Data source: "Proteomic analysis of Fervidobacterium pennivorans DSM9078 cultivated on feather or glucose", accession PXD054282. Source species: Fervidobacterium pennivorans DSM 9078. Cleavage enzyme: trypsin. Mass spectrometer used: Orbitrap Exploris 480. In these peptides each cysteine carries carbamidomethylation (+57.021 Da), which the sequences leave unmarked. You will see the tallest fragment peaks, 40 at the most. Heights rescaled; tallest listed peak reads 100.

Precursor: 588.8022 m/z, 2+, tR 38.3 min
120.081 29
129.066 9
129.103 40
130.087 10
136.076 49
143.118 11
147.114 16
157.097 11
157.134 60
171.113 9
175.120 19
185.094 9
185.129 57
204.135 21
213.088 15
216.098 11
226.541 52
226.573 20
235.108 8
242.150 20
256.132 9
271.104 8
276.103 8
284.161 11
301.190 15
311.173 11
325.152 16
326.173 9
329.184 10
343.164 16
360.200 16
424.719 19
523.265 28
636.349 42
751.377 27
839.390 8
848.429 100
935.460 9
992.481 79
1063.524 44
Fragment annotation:
175.12  y1 +R
360.20  y3 +AN
523.27  y4 +Y
636.35  y5 +L
751.38  y6 +D
848.43  y7 +P
424.72  y7²⁺
935.46  y8 +S
992.48  y9 +G
1063.52  y10 +A
185.13  b2 +IA
242.15  b3 +G
329.18  b4 +S
311.17  b4-H2O
157.13  a2
301.19  a4
129.07  internal-AG
157.10  internal-SP-CO
185.09  internal-SP
213.09  internal-PD
216.10  internal-AGS
235.11  internal-YA
326.17  internal-PDL
136.08  Y immonium
Putative peptide: IAGSPDLYANR (prob. 99%)
PTMs: none
Molecular formula: C51H81N15O17
Error: -3.1 ppm
Intensity explained: 70%
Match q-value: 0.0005
Organism: Fervidobacterium pennivorans
Measured neutral mass: 1175.590 Da